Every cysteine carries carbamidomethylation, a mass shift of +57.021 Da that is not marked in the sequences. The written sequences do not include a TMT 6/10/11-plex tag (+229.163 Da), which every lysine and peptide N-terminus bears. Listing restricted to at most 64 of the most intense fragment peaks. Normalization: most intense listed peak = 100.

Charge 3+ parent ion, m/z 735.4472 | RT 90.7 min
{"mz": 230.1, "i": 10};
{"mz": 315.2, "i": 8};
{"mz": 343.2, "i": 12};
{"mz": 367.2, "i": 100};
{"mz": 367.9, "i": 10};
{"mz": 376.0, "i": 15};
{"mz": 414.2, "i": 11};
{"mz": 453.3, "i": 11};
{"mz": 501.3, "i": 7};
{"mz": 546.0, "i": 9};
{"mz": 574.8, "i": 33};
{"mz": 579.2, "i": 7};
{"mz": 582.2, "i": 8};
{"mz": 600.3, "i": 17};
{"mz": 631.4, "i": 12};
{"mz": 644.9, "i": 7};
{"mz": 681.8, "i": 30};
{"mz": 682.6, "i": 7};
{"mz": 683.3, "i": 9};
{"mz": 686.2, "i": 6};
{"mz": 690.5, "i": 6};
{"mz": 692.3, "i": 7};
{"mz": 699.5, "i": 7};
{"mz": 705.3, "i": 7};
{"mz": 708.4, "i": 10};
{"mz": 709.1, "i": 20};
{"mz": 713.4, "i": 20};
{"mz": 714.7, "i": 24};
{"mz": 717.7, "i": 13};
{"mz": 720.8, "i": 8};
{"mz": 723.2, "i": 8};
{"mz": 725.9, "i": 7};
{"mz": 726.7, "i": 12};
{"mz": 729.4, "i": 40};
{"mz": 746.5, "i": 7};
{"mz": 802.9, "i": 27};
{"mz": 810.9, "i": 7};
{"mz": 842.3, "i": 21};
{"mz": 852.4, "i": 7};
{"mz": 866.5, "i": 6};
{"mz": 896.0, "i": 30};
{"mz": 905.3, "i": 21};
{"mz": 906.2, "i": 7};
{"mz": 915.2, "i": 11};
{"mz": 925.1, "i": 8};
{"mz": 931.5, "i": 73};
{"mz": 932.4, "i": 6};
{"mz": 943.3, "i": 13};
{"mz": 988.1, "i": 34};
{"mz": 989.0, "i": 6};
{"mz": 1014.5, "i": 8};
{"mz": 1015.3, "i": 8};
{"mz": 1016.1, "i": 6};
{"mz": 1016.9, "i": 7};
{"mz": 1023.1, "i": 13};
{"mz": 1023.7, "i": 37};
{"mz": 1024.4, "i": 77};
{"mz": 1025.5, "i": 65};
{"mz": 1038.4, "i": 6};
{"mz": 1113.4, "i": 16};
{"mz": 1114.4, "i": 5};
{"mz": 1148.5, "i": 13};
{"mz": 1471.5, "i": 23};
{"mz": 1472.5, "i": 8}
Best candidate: IASVIETLGWGDKK (prob. 0.99)
Mods: only the fixed ones
Error: +0.6 ppm
Matched intensity: 55%
Bond coverage: 12 of 13
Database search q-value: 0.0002
From protein: PNMA family member 8B (Pnma8b, G3X9N3)
Position in protein: 372-385
Organism: Mus musculus
Peak identities: b1 (343.2); y2²⁺ (367.2); y1 (376.0); b2 (414.2); y4²⁺ (453.3); b3 (501.3); y6²⁺ (574.8); b4-H2O (582.2); b4 (600.3); y7²⁺ (631.4); y8²⁺ (681.8); b5 (713.4); precursor-H2O³⁺ (729.4); y9²⁺ (746.5); y10²⁺ (802.9); b6 (842.3); y11²⁺ (852.4); y12²⁺ (896.0); y4 (905.3); y4 isotope (906.2); b13²⁺ (915.2); y13²⁺ (931.5); b7 (943.3); b8-H2O (1038.4); b9 (1113.4); b9 isotope (1114.4); y6 (1148.5); b12 (1471.5); b12 isotope (1472.5)

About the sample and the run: The biological material was derived from Mus musculus. Protein cleavage by trypsin. Fragmentation: CID. Fragment m/z values are accurate only to about 0.5.